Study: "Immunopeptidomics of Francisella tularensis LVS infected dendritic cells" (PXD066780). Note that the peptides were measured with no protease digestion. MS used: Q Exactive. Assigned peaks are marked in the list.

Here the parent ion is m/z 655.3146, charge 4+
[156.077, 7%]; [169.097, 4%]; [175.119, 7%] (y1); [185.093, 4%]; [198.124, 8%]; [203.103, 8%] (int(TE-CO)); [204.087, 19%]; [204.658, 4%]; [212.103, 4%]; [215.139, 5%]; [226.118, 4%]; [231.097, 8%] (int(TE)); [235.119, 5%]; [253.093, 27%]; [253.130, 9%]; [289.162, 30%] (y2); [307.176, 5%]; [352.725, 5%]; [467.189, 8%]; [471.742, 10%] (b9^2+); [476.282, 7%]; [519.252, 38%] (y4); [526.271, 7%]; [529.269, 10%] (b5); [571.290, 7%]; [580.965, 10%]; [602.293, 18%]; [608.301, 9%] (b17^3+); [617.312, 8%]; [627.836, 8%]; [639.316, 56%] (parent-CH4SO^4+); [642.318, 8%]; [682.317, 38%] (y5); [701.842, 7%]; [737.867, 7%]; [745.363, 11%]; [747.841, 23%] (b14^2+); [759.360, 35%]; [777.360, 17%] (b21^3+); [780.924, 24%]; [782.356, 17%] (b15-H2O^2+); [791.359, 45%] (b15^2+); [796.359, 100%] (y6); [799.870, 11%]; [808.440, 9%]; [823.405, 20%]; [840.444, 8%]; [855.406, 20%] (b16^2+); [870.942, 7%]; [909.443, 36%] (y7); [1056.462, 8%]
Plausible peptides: {"SRGVEAARDNM(ox)FSGSKINYTENR": 0.90}
Formula: C107H172N36O39S
Theoretical neutral mass: 2617.2303 Da
Mass error: -0.4 ppm
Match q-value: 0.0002